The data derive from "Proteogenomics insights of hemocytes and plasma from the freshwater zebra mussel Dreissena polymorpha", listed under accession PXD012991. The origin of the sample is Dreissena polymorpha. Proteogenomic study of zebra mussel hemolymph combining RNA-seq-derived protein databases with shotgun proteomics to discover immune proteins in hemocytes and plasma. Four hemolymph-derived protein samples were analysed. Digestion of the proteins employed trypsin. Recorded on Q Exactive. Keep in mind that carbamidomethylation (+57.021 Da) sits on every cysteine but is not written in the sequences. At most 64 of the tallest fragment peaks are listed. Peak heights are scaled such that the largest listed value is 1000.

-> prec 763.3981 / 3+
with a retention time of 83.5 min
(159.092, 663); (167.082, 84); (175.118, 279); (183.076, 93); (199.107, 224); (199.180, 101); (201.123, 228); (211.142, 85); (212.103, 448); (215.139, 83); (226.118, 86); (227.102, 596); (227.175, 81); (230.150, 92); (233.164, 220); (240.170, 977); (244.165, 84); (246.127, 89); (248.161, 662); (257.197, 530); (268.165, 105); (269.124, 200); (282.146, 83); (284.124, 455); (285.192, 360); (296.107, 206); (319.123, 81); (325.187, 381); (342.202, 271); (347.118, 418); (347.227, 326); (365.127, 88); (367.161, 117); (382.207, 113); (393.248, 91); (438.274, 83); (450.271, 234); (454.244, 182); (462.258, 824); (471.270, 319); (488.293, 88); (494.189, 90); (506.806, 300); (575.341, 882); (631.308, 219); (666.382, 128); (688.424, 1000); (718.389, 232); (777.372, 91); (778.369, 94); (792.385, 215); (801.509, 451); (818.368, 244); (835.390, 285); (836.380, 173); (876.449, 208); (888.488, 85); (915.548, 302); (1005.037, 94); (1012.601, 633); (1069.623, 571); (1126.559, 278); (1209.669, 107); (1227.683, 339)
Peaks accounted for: 159.09 -> Imm-W | 199.11 -> int(PE-28) | 199.18 -> int(LL-28) | 201.12 -> int(VT) | 212.10 -> int(PN) | 227.10 -> int(PE) | 227.18 -> int(LL) | 230.15 -> y2-18 | 248.16 -> y2 | 257.20 -> a2 | 268.17 -> b2-17 | 269.12 -> int(GPN) | 284.12 -> int(GPE) | 285.19 -> b2 | 319.12 -> int(WC-28) | 325.19 -> int(PNL) | 342.20 -> int(LID) | 347.12 -> int(WC) | 347.23 -> y3 | 365.13 -> int(CFG) | 382.21 -> int(GPNL) | 438.27 -> int(PNLL) | 454.24 -> b3-17 | 462.26 -> y4 | 471.27 -> b3 | 494.19 -> int(WCF) | 506.81 -> y9^2 | 575.34 -> y5 | 631.31 -> b4 | 666.38 -> int(PNLLID) | 688.42 -> y6 | 718.39 -> y14-18^2 | 778.37 -> b5 | 801.51 -> y7 | 818.37 -> b6-17 | 835.39 -> b6 | 915.55 -> y8 | 1012.60 -> y9 | 1069.62 -> y10 | 1209.67 -> y12-18 | 1227.68 -> y12
Putative IDs:
1) K(+43.01)IWCFGPEGTGPNLLIDVTK (0.75)
2) (+43.01)-KIWCFGPEGTGPNLLIDVTK (0.15)
Positional isomers that this scan does not fully resolve.
Observed mass: 2287.172 Da